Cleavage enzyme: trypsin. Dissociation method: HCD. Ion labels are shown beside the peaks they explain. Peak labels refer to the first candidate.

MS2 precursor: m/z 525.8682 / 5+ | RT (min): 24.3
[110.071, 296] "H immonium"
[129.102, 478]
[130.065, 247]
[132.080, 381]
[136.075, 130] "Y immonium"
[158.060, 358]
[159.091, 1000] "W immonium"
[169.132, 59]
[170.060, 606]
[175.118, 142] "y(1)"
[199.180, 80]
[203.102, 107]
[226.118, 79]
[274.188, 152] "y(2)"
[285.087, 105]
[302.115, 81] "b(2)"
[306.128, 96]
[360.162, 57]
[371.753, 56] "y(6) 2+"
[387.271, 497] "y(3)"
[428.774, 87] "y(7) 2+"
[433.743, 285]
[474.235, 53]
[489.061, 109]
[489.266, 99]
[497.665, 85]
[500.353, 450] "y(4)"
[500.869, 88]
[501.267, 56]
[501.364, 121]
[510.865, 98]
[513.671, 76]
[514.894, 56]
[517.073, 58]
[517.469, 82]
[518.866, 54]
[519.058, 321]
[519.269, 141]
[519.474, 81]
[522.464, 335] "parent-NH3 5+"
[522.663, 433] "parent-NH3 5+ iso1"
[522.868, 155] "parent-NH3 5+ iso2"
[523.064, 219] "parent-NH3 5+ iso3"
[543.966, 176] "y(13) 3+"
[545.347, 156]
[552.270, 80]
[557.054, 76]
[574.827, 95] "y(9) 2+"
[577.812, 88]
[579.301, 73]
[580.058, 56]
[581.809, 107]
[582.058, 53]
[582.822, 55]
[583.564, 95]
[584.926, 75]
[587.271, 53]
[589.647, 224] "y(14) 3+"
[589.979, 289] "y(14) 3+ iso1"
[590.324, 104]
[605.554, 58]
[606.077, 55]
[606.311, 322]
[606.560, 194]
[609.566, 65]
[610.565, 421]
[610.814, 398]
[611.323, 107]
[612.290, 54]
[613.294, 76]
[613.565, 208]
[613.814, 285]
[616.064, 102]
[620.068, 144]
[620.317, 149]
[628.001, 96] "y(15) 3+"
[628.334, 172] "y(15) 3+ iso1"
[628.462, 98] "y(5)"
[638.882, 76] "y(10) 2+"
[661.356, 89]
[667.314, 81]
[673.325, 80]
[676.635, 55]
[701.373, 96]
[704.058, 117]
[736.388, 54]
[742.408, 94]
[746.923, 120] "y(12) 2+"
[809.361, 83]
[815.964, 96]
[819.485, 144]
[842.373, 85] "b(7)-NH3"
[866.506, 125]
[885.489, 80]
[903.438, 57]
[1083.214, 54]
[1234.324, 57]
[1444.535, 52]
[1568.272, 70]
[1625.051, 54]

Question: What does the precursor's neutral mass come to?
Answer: 2624.305 Da [(m/z − 1.00728) × 5].

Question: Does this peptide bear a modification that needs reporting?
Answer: None.

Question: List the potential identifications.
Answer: WDTNKVDHHTDKYENNKLIVR, 0.99

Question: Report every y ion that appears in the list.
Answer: y1, y2, y3, y4, y5, y6, y7, y9, y10, y12, y13, y14 and y15.

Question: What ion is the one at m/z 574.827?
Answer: That peak, m/z 574.827, is y(9) 2+: the last 9 residues (YENNKLIVR), charge 2+.

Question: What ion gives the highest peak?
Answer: Ion: W immonium. m/z: 159.091. Corresponds to the immonium ion of tryptophan.